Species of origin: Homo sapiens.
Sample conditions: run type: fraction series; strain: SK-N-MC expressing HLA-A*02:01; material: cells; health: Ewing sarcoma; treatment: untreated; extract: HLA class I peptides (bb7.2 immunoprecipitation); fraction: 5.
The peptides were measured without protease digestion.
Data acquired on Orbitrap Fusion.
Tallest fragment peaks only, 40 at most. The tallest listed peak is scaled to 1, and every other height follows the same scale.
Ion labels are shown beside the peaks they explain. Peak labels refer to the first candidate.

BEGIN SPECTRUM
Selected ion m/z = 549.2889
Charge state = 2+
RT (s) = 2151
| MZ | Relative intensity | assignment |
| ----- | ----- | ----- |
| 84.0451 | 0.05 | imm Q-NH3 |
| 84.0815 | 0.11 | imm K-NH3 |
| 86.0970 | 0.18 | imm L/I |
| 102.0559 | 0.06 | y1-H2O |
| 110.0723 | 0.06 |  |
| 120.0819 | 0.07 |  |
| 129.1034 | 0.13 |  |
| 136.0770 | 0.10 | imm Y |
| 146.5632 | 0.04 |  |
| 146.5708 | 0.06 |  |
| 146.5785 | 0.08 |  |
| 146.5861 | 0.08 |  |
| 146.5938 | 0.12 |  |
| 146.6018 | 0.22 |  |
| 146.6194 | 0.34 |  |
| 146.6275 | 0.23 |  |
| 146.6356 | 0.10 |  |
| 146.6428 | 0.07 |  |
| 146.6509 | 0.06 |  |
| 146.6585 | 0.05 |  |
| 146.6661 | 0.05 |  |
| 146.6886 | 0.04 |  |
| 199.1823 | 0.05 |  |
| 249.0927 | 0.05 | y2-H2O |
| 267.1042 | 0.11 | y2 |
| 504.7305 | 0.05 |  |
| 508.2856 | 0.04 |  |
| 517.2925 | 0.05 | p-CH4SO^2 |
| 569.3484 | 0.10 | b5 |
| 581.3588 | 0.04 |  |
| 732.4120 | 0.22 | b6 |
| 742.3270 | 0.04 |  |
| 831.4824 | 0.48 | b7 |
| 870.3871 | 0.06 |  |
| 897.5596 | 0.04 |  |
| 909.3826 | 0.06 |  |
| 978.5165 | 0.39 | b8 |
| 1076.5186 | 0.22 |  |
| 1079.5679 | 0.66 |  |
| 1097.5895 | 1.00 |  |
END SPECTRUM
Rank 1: KLAQQYVM[Oxidation]T
Assignment confidence: very high
Modifications: oxidation on M8
Formula: C48H80N12O15S
Precursor error: +4.2 ppm
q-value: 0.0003
Organism: Homo sapiens
Neutral mass: 1096.563 Da
Order taken from the database: K1-Q5